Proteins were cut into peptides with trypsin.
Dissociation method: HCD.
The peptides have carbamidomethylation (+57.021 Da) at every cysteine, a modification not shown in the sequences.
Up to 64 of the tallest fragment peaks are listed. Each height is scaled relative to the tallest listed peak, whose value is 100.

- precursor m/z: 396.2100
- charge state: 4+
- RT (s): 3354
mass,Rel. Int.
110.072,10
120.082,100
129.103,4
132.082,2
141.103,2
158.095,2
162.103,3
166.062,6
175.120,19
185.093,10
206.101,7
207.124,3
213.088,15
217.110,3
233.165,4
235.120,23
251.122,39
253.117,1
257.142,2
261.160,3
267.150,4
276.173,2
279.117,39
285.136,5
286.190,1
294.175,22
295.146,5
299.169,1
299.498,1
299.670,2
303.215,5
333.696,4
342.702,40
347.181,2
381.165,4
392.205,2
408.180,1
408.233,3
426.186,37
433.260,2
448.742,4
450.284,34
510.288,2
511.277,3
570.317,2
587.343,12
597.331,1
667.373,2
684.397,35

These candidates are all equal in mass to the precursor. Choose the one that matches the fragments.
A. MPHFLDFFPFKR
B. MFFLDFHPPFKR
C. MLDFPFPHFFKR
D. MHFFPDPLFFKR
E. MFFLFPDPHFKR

Choice E (MFFLFPDPHFKR). Matched b and y ion counts: 3 for A, 5 for B, 3 for C, 4 for D and 12 for E.

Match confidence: probable, 90%
Explained peaks: 120.082 Imm-F; 342.702 y5²⁺; 251.122 a2; 279.117 b2; 426.186 b3; 684.397 y5; 450.284 y3; 235.120 internal PH; 294.175 y4²⁺; 175.120 y1; 213.088 internal PD; 587.343 y4; 185.093 internal PD-CO; 110.072 Imm-H; 303.215 y2; 285.136 internal HF; 295.146 internal FF; 448.742 y7²⁺; 233.165 internal FL-CO; 267.150 y6³⁺; 261.160 internal FL; 207.124 internal PH-CO; 408.233 internal FFL; 433.260 y3-NH3; 257.142 internal HF-CO; 510.288 internal PHFK; 667.373 y5-NH3; 276.173 internal FK; 570.317 y4-NH3; 158.095 y1-NH3; 299.498 y7³⁺; 286.190 y2-NH3; 408.180 b3-H2O